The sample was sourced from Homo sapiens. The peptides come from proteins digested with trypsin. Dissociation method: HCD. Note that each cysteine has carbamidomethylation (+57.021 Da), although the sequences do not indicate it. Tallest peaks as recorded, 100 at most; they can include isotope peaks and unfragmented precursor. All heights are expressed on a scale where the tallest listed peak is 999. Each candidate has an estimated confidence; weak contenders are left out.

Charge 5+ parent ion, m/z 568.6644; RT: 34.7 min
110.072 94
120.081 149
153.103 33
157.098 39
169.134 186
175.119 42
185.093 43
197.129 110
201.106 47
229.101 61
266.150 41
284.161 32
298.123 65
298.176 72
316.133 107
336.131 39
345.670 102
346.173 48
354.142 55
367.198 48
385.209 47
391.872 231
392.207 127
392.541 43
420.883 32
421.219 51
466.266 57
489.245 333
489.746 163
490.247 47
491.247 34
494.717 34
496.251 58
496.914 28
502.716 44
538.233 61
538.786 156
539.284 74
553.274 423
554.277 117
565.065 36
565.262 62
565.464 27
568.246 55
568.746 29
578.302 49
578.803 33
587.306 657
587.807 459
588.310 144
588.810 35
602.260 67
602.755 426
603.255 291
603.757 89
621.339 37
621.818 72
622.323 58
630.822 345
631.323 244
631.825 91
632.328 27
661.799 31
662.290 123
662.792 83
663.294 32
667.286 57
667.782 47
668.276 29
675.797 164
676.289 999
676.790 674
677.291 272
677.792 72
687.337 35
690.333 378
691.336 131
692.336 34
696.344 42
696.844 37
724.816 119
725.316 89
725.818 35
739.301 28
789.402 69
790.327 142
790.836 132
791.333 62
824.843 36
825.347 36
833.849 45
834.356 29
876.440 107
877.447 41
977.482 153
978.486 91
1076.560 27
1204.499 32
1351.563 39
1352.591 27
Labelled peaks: b12++ at 676.289, b12++ iso1 at 676.790, y11++ at 587.306, y11++ iso1 at 587.807, b11++ at 602.755, y5+ at 553.274, y6+ at 690.333, y12++ at 630.822, y9++ at 489.245, b11++ iso1 at 603.255, b12++ iso2 at 677.291, y12++ iso1 at 631.323, y11+++ at 391.872, internal-PV-CO at 169.134, y9++ iso1 at 489.746, y10++ at 538.786, y9+ at 977.482, Imm-F at 120.081, y11++ iso2 at 588.310, b14++ at 790.327, b14++ iso1 at 790.836, y6+ iso1 at 691.336, y11+++ iso1 at 392.207, b13++ at 724.816, y5+ iso1 at 554.277, internal-PV at 197.129, internal-PMS at 316.133, y8+ at 876.440, y6++ at 345.670, Imm-H at 110.072, y12++ iso2 at 631.825, y9+ iso1 at 978.486, b11++ iso2 at 603.757, b13++ iso1 at 725.316, y10++ iso1 at 539.284, b12++ iso3 at 677.792, internal-PVT at 298.176, y12-H2O++ at 621.818, y7+ at 789.402, internal-PMS-H2O at 298.123, b14++ iso2 at 791.333, precursor-NH3^5 at 565.262, b10++ at 538.233, internal-PM at 229.101, y12-H2O++ iso1 at 622.323, y4+ at 496.251, b12-H2O++ at 667.286, b3+ at 354.142, y3-H2O+ at 421.219, y11-H2O++ at 578.302, y6++ iso1 at 346.173, b12-H2O++ iso1 at 667.782, y9++ iso2 at 490.247, internal-SPVT at 385.209, internal-PM-CO at 201.106, b15++ at 833.849, b9++ at 502.716, y11+++ iso2 at 392.541, internal-SP at 185.093, y1+ at 175.119, y13++ at 696.344, internal-SPV-H2O at 266.150, y8+ iso1 at 877.447, b12+ at 1351.563, internal-SP-CO at 157.098, b3-H2O+ at 336.131, y13++ iso1 at 696.844, internal-PVTSVH at 621.339, precursor-H2O^5 at 565.065, b15-H2O++ at 824.843, b15-H2O++ iso1 at 825.347, y13-H2O++ at 687.337, b13++ iso2 at 725.818, y11++ iso3 at 588.810, y6+ iso2 at 692.336, y11-H2O++ iso1 at 578.803, b11+ at 1204.499, internal-SPV at 284.161, y12+++ at 420.883, b15++ iso1 at 834.356, y14+++ at 496.914, b7+ at 739.301, y12++ iso3 at 632.328, y10+ at 1076.560, precursor-NH3^5 iso1 at 565.464
Sequence: SEHGAQ(+0.98)QHQAEFPMSPVTSVHGGTYR
Confidence: fair, 75%
Runners-up: SEHGAQQ(+0.98)HQAEFPMSPVTSVHGGTYR, speculative, 20%
Too few site-determining ions to place the modification firmly.
Source protein: Leukocyte immunoglobulin-like receptor subfamily B member 4 (LILRB4, Q8NHJ6); Location: 169-194; Precursor neutral mass: 2838.286 Da